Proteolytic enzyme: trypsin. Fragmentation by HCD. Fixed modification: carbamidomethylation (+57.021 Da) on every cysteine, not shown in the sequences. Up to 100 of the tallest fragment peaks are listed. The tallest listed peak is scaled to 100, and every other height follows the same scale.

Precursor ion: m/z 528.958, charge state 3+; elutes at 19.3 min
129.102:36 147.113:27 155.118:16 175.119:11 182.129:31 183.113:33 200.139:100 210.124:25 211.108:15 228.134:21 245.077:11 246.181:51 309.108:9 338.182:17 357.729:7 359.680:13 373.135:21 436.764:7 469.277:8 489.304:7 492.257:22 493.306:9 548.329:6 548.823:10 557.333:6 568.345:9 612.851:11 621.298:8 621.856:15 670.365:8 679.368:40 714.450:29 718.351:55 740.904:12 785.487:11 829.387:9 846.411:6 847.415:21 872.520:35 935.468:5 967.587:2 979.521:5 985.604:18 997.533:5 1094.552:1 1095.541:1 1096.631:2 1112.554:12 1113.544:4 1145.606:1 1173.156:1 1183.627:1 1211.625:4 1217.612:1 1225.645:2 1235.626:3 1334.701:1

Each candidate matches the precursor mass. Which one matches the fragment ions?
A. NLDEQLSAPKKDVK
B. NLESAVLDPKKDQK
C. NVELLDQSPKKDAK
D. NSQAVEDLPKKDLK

A, which is NLDEQLSAPKKDVK. The b and y ions that match come to 14 for A, 3 for B, 2 for C and 1 for D.

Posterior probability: 99%
Peak annotations:
129.102: y1-H2O
147.113: y1
200.139: a2
210.124: b2-H2O
211.108: b2-NH3
228.134: b2
245.077: int DE
246.181: y2
357.729: y6(2+)
373.135: int DEQ
436.764: y8(2+)
469.277: int PKKD
489.304: y4
493.306: y9(2+)
548.329: y10-H2O(2+)
548.823: y10-NH3(2+)
557.333: y10(2+)
568.345: int PKKDV
612.851: y11-H2O(2+)
621.856: y11(2+)
670.365: y12-H2O(2+)
679.368: y12(2+)
714.450: y6
785.487: y7
872.520: y8
967.587: y9-H2O
985.604: y9
1096.631: y10-NH3